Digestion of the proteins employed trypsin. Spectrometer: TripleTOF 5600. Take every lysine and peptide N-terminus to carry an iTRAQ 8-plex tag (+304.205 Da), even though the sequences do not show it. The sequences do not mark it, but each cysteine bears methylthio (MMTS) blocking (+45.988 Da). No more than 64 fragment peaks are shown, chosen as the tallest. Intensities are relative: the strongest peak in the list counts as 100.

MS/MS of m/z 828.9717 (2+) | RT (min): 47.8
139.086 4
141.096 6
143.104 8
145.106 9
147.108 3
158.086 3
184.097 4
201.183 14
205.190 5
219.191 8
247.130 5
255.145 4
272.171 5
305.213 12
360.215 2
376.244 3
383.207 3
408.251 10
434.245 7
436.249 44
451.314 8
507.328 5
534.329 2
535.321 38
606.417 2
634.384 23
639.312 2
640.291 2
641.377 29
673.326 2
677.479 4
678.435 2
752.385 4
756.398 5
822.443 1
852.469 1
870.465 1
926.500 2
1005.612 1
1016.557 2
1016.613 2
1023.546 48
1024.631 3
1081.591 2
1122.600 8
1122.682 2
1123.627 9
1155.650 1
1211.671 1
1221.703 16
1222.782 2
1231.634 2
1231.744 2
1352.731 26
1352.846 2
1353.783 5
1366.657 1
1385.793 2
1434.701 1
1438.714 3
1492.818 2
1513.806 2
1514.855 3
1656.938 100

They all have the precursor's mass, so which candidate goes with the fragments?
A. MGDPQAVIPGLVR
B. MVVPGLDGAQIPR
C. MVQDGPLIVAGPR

B, i.e. MVVPGLDGAQIPR.

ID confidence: high, 99%
Fragment matches: precursor 1656.94, y10 1023.55, b1 436.25, b2 535.32, y6 641.38, b3 634.38, y12 1221.70, tag ion 305.21, a1 408.25, y2 272.17, a2 507.33, y7 756.40, y2-NH3 255.15, y9 926.50, b11 1385.79, b7 1016.56, y8-NH3 852.47